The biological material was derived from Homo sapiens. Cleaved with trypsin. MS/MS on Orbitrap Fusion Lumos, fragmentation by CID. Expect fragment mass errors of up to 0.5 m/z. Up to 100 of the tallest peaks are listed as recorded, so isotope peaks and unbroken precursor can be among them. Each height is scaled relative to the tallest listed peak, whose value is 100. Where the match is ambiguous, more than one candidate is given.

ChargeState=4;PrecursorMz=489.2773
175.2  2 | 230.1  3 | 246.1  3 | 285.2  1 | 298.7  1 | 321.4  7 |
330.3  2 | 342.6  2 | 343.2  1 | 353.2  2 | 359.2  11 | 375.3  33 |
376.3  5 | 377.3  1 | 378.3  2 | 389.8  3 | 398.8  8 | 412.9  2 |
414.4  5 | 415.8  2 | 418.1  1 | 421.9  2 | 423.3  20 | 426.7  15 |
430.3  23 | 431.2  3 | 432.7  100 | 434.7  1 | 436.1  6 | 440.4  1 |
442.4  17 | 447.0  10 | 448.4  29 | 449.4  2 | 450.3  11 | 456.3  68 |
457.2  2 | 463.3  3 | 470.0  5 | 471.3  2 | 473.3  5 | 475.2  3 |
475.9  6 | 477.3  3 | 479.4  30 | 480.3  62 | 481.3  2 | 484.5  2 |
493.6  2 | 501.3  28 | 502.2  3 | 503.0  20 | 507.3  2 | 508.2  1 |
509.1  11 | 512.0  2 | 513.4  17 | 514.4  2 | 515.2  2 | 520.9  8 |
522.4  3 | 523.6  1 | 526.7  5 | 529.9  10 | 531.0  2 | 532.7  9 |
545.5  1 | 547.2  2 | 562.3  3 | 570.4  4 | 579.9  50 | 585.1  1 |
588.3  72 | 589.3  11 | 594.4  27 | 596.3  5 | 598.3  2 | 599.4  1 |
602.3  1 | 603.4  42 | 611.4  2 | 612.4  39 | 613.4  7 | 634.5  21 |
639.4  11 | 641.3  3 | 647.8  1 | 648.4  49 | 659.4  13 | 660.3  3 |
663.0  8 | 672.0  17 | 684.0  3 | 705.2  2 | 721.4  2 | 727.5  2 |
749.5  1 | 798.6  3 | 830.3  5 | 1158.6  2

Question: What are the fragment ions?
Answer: {"432.7": "b9 3+", "588.3": "y6", "456.3": "y9 2+", "579.9": "b8 2+", "648.4": "b9 2+", "603.4": "y11 2+", "612.4": "b4", "375.3": "b5 2+", "448.4": "y12 3+", "501.3": "y5", "594.4": "b4-H2O or y11-H2O 2+", "430.3": "y4", "672.0": "y12 2+", "513.4": "b3", "659.4": "y7", "589.3": "y6 13C", "359.2": "y3", "509.1": "b12 3+", "639.4": "b9-H2O 2+", "529.9": "y10 2+", "398.8": "y8 2+", "663.0": "y12-H2O 2+", "613.4": "b4 13C", "414.4": "b2", "246.1": "y2", "431.2": "y4 13C", "684.0": "b10 2+", "502.2": "y5 13C", "522.4": "b7 2+", "641.3": "y7-H2O", "660.3": "y7 13C", "798.6": "b13 2+", "514.4": "b3 13C", "330.3": "y7 2+"}

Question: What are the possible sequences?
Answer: [+229.1629]-LAVVHFFDHASAALAR
Probability: 0.99

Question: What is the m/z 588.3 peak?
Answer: m/z 588.3 represents y6, namely the last 6 residues (SAALAR), charge 1+.